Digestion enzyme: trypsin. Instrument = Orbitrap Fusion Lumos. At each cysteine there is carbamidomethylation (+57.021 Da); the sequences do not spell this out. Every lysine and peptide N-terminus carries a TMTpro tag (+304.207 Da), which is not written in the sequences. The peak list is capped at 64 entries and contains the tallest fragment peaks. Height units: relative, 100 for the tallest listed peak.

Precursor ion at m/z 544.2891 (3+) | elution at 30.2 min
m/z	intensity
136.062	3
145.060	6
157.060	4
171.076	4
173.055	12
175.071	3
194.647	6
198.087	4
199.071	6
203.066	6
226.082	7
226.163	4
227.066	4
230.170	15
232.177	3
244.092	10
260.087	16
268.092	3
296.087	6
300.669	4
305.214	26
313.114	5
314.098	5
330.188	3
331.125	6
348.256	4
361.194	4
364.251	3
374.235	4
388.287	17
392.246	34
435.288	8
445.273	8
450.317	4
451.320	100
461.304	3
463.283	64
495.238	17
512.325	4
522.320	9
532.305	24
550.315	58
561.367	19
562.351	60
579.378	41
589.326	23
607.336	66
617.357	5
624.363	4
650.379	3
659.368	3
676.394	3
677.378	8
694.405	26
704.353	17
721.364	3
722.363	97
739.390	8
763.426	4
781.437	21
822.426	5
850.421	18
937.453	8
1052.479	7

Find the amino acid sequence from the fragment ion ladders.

Precursor: m/z 544.2891; charge: 3+; neutral mass: 1629.845 Da.

y ions, from the C-terminus, starting at water plus a proton (19.018):
y1 451.320: +432.302 = K(+304.21)
y2 579.378: +128.058 = Q
y3 694.405: +115.027 = D
y4 781.437: +87.032 = S
From the end of the y ladder to the whole peptide (MH+): 849.42 = an unresolved gap

b ions, from the N-terminus, starting at a proton (1.007):
b1 392.246: +391.239 = S with the terminal +304.21
b2 463.283: +71.037 = A
b3 550.315: +87.032 = S
b4 607.336: +57.021 = G
b5 722.363: +115.027 = D
b6 850.421: +128.058 = Q
b7 937.453: +87.032 = S
b8 1052.479: +115.026 = D
MH+ less water exceeds the last b ion by 560.36, corresponding to a gap consistent with K(+304.21) + Q

Calculated mass 1629.846 Da; matched peptide SASGDQSDQK.

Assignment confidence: 99%
Fragment matches: 145.060 [int. SG] | 173.055 [int. GD] | 175.071 [int. SD-28] | 203.066 [int. SD] | 226.163 [y_1^2] | 244.092 [int. DQ] | 260.087 [int. SGD] | 305.214 [tag ion] | 313.114 [int. DQS-18] | 331.125 [int. DQS] | 364.251 [a_1] | 392.246 [b_1] | 435.288 [a_2] | 445.273 [b_2-18] | 451.320 [y_1] | 463.283 [b_2] | 522.320 [a_3] | 532.305 [b_3-18] | 550.315 [b_3] | 561.367 [y_2-18] | 562.351 [y_2-17] | 579.378 [y_2] | 589.326 [b_4-18] | 607.336 [b_4] | 676.394 [y_3-18] | 677.378 [y_3-17] | 694.405 [y_3] | 704.353 [b_5-18] | 722.363 [b_5] | 763.426 [y_4-18] | 781.437 [y_4] | 822.426 [a_6] | 850.421 [b_6] | 937.453 [b_7] | 1052.479 [b_8]